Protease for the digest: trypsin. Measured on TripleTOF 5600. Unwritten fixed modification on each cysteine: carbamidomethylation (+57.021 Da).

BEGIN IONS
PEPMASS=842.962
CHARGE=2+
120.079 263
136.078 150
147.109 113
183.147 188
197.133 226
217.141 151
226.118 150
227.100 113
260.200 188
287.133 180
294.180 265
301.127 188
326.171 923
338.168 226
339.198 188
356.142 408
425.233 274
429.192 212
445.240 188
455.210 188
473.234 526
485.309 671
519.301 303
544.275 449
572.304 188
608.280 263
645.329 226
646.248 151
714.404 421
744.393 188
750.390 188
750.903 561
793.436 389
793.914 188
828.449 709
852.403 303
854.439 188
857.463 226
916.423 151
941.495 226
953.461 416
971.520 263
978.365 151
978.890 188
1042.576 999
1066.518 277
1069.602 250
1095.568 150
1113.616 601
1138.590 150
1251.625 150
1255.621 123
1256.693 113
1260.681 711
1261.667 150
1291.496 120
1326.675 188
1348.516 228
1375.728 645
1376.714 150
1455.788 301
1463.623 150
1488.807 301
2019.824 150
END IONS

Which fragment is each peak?
y2 +LK 260.200; y6 714.404; y7 +N 828.449; y9 +TL 1042.576; y10 +A 1113.616; y11 +F 1260.681; y12 +D 1375.728; y13 +L 1488.807; y14++ +P 793.436; b4 425.233; b5 +F 572.304; b7 +AT 744.393; b8 +L 857.463; b9 +N 971.520; b12 +PEE 1326.675; internal PLD 326.171; internal PLDFA 544.275; internal PLDFAT 645.329; Imm-F 120.079

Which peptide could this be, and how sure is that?
  VPLDFATLNPEEVLK - 99%

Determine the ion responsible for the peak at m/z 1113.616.
m/z 1113.616 is identified as y10, representing the last 10 residues (ATLNPEEVLK), charge 1+.

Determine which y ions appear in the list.
y2, y6, y7, y9, y10, y11, y12, y13 and y14.

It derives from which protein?
EF-hand calcium-binding domain-containing protein 6 (A0A8D1ZJ49), residues 895 to 909 (shared; other genes: 9).

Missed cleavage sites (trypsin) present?
No missed cleavages.